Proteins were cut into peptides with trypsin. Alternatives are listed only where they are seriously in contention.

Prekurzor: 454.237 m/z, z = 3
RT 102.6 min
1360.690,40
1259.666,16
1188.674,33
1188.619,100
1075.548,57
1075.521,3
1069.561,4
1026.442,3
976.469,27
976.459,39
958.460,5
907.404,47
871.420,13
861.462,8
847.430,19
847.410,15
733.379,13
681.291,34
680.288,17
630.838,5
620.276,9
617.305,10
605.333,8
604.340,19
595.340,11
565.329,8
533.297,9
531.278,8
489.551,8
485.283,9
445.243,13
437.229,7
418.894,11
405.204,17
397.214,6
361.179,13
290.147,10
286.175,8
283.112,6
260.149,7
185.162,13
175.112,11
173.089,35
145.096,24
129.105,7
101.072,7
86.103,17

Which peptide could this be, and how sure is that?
{"TALVENEAKTER": "almost certain, 99%"}

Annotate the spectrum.
y_3 +TER at 405.204, y_4 +K at 533.297, y_5 +A at 604.340, y_6 +E at 733.379, y_7 +N at 847.430, y_8 +E at 976.469, y_9 +V at 1075.548, y_10 +L at 1188.619, y_11 +A at 1259.666, b_2 +TA at 173.089, b_3 +L at 286.175, y_8-H2O at 958.460, a_2 at 145.096

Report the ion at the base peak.
Peak at m/z 1188.619, assigned y_10: the last 10 residues (LVENEAKTER), charge 1+.

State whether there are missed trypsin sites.
Missed cleavage count: 1; located after K9.

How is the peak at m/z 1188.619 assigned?
That's y_10 at m/z 1188.619, in other words the last 10 residues (LVENEAKTER), charge 1+.